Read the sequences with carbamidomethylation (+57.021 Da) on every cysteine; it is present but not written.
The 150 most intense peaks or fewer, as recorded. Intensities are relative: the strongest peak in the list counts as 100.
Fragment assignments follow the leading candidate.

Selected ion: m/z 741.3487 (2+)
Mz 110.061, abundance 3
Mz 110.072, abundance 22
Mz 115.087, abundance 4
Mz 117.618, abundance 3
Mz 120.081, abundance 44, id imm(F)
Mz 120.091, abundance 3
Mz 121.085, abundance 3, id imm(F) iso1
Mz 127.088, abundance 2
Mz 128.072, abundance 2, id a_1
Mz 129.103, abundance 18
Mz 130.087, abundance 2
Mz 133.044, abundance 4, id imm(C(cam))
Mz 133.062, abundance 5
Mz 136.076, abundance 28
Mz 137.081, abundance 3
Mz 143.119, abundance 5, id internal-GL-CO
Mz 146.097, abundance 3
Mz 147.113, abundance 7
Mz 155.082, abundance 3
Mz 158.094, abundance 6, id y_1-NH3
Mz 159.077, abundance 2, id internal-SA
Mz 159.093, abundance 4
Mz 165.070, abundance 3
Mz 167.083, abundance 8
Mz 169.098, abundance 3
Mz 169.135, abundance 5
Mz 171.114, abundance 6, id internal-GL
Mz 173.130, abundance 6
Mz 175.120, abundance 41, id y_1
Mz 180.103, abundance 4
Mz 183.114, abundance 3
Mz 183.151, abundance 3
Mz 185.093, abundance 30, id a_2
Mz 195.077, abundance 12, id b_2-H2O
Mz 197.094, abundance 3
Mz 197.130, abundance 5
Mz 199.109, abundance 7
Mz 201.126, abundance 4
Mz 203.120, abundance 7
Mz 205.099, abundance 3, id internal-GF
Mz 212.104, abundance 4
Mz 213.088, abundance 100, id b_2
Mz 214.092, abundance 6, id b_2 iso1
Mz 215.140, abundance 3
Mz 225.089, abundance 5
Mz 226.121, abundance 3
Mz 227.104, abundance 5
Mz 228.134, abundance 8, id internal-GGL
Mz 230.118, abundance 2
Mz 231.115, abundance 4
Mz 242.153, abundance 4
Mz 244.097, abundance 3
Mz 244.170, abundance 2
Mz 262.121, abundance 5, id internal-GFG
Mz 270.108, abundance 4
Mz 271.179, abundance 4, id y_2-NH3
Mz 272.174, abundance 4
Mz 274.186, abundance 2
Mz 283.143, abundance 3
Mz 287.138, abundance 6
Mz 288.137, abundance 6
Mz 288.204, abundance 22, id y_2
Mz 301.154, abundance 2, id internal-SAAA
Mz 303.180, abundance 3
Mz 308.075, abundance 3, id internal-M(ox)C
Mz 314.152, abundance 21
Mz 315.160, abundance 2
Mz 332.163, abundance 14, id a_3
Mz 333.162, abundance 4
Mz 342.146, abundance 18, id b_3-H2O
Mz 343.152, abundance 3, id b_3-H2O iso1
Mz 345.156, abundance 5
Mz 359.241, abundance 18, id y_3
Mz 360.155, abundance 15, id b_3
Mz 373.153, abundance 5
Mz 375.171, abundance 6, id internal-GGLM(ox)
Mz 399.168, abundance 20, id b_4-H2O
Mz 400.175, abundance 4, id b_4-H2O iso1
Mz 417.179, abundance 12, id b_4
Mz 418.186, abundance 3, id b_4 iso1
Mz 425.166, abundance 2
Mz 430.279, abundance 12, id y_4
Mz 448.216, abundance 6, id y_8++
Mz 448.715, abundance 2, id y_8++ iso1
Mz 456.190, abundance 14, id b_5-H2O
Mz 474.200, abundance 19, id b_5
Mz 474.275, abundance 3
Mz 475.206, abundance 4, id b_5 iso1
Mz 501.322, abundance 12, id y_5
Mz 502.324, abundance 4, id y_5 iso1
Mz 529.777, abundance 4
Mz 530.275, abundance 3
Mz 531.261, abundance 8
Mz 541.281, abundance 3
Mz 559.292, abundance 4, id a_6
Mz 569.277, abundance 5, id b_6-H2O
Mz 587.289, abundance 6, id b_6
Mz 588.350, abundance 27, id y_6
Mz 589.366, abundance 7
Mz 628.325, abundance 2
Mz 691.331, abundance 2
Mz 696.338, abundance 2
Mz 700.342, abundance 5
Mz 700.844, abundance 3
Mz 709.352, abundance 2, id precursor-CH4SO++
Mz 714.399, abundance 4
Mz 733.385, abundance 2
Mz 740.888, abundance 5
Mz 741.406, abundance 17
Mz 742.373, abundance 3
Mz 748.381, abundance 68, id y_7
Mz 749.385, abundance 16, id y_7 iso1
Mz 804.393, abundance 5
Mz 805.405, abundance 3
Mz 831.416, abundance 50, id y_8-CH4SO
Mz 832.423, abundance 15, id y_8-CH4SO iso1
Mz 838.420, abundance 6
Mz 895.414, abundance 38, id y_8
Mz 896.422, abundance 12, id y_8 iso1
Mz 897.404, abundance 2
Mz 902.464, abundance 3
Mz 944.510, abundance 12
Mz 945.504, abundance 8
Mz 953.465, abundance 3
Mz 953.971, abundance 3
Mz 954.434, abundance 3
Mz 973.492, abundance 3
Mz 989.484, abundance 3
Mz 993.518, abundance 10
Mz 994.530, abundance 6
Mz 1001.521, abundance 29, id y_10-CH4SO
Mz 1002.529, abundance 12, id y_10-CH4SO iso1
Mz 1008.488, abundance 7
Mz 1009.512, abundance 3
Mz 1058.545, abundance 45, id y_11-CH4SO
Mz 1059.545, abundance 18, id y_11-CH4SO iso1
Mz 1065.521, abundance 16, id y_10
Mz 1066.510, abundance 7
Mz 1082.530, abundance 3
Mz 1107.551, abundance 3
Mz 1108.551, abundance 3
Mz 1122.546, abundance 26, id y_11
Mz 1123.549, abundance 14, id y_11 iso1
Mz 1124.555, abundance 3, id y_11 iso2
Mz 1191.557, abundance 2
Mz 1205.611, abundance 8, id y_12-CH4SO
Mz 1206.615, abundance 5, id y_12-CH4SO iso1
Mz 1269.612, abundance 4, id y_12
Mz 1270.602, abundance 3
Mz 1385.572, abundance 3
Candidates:
- (+26)-EGFGGLM(ox)CSAAAIR (prob. 65%)
Neutral mass: 1480.683 Da

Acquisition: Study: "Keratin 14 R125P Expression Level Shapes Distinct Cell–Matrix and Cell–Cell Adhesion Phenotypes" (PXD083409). Organism of origin: Homo sapiens. Conditions of this sample: material: integrin adhesion complexes from keratinocytes; time: 72 h culture; extract: DTBP-crosslinked integrin adhesion complex isolation, in-gel trypsin digestion. Digested with trypsin. These spectra were measured on Q Exactive HF.